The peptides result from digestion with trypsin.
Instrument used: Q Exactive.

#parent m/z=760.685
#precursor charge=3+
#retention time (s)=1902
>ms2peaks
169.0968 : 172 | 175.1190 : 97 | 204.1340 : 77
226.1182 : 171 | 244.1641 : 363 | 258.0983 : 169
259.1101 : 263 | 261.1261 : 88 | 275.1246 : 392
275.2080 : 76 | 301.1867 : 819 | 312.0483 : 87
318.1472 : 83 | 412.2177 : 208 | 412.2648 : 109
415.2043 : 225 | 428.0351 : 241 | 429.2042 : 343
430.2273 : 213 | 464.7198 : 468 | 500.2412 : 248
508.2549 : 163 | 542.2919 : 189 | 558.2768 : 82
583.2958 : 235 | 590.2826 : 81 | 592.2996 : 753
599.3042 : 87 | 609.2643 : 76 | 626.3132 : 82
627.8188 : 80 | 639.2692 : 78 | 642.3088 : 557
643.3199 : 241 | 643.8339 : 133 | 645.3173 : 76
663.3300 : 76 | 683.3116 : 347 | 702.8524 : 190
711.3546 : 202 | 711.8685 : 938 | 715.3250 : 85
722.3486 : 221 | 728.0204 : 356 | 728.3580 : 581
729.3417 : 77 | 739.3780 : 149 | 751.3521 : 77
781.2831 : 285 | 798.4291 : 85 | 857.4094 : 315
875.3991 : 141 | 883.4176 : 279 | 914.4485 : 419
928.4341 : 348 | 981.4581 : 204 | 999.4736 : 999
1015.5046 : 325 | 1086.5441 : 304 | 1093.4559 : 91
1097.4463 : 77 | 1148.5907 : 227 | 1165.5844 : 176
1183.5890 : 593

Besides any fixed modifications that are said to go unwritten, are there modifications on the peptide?
Yes. Modification(s): phosphorylation on T8.

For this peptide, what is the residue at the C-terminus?
It is lysine (K).

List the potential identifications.
KGEGTTAT[Phospho]EAAPATGSKPDEPGK (prob. 85%); alternatively KGEGT[Phospho]TATEAAPATGSKPDEPGK (prob. 5%); alternatively KGEGTT[Phospho]ATEAAPATGSKPDEPGK (prob. 5%)
Too few site-determining ions to place the modification firmly.

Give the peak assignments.
169.0968 is b2-NH3; 204.1340 is y2; 301.1867 is y3; 412.2177 is y4-H2O; 429.2042 is b9-H3PO4^2; 430.2273 is y4; 464.7198 is b10-H3PO4^2; 500.2412 is b11-H3PO4^2; 508.2549 is y10^2; 542.2919 is int(PATGSK); 583.2958 is y12-H2O^2; 592.2996 is y12^2; 627.8188 is y13^2; 642.3088 is y6; 645.3173 is b7; 663.3300 is y14^2; 728.0204 is parent-H3PO4^3; 728.3580 is b8-H3PO4; 914.4485 is y9; 928.4341 is b10-H3PO4; 999.4736 is b11-H3PO4; 1015.5046 is y10; 1086.5441 is y11; 1097.4463 is b11; 1165.5844 is y12-H2O; 1183.5890 is y12